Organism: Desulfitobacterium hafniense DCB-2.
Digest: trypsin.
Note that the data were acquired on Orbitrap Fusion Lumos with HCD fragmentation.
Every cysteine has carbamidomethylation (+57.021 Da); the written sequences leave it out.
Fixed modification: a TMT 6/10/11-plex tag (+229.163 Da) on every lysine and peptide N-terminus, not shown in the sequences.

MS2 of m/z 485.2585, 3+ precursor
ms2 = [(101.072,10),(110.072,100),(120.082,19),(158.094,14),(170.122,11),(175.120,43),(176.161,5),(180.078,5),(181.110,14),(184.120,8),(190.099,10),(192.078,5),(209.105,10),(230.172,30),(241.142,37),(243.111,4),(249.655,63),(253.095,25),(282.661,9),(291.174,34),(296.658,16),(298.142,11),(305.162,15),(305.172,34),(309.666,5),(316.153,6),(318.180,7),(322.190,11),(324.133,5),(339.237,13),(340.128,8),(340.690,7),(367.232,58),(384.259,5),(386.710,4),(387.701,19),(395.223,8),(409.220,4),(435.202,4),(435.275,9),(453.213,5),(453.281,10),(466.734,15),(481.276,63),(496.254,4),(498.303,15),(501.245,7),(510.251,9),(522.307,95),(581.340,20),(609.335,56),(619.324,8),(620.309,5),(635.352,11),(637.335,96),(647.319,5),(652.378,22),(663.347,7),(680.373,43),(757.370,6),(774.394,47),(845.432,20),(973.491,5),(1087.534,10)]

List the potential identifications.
{"HNQAHDSLFR": "99%"}

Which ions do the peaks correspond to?
101.072: Imm-Q | 110.072: Imm-H | 120.082: Imm-F | 158.094: y1-NH3+ | 175.120: y1+ | 181.110: int. AH-CO | 184.120: b1++ | 209.105: int. AH | 230.172: tag ion | 241.142: b2++ | 243.111: int. NQ | 253.095: int. HD | 296.658: b3-NH3++ | 298.142: int. DSL-H2O | 305.162: y2-NH3+ | 305.172: b3++ | 316.153: int. DSL | 322.190: y2+ | 324.133: int. AHD | 339.237: a1+ | 340.128: int. HDS | 340.690: b4++ | 367.232: b1+ | 387.701: y6++ | 409.220: b5++ | 435.275: y3+ | 453.213: int. HDSL | 453.281: a2+ | 466.734: b6++ | 481.276: b2+ | 501.245: b7-H2O++ | 510.251: b7++ | 522.307: y4+ | 581.340: a3+ | 609.335: b3+ | 619.324: y5-H2O+ | 620.309: y5-NH3+ | 637.335: y5+ | 652.378: a4+ | 663.347: b4-NH3+ | 680.373: b4+ | 757.370: y6-NH3+ | 774.394: y6+ | 845.432: y7+ | 973.491: y8+ | 1087.534: y9+